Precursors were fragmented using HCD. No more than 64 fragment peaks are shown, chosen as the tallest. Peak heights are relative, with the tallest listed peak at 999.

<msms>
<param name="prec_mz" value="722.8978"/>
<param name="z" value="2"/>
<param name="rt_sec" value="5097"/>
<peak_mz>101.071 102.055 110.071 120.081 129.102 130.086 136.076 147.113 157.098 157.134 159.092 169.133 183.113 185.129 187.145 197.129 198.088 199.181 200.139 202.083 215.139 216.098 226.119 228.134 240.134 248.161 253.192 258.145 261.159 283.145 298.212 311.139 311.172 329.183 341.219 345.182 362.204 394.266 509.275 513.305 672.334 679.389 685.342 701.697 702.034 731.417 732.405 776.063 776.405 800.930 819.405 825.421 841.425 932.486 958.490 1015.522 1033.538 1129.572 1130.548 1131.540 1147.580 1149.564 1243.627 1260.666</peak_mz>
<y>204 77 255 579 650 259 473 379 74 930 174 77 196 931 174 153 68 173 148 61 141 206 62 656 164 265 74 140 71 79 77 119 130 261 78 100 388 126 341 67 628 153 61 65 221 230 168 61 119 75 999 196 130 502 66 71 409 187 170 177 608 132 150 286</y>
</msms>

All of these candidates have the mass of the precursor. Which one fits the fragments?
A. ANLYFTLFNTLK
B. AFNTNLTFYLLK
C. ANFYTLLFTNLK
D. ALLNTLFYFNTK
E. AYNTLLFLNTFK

D, that is, ALLNTLFYFNTK.

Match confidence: 0.99
Matched peaks: y1 147.113; y2 248.161; y3 362.204; y4 509.275; y5 672.334; y6 819.405; y7 932.486; y8 1033.538; y9 1147.580; y10 1260.666; b2 185.129; b3 298.212; b5 513.305; y1-H2O 129.102; y1-NH3 130.086; y8-H2O 1015.522; y9-H2O 1129.572; y9-NH3 1130.548; y10-NH3 1243.627; a2 157.134; int. TL-CO 187.145; int. TL-H2O 197.129; int. NT-H2O 198.088; int. LN-CO 200.139; int. TL 215.139; int. NT 216.098; int. LN 228.134; int. LF 261.159; int. FY-CO 283.145; int. FY 311.139; int. LNT-H2O 311.172; int. LNT 329.183; int. LLN 341.219; imm(F) 120.081; imm(Y) 136.076